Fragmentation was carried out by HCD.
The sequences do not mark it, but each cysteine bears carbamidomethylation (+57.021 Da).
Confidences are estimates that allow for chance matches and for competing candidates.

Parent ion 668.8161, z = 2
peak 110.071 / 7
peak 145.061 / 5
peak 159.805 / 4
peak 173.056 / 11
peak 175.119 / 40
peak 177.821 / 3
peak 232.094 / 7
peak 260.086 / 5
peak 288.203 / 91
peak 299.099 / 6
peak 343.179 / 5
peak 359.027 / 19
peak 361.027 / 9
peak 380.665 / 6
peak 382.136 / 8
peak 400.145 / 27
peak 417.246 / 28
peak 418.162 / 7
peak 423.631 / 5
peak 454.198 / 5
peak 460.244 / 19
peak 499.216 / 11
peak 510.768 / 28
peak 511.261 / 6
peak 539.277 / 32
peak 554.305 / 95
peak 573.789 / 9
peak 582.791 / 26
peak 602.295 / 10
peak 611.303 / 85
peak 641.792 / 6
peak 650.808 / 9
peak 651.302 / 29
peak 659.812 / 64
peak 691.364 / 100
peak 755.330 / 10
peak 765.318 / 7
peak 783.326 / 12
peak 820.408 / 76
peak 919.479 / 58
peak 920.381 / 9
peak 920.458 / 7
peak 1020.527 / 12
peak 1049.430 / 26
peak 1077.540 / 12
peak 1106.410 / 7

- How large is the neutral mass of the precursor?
  Computed: 1335.618 Da. Method: (m/z − 1.00728) × 2.

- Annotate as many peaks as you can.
  175.119 = y1, 288.203 = y2, 417.246 = y3, 554.305 = y4, 691.364 = y5, 820.408 = y6, 919.479 = y7, 460.244 = y7^2, 1020.527 = y8, 510.768 = y8^2, 1077.540 = y9, 539.277 = y9^2, 582.791 = y10^2, 611.303 = y11^2, 173.056 = b2, 260.086 = b3, 418.162 = b5, 783.326 = b8, 920.381 = b9, 1049.430 = b10, 573.789 = y10-H2O^2, 602.295 = y11-H2O^2, 299.099 = b4-H2O, 400.145 = b5-H2O, 499.216 = b6-H2O, 765.318 = b8-H2O, 145.061 = a2, 232.094 = a3, 755.330 = a8, 659.812 = p-H2O^2, 110.071 = Imm-H

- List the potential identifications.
  1. DGSGTVEHHELR | 0.99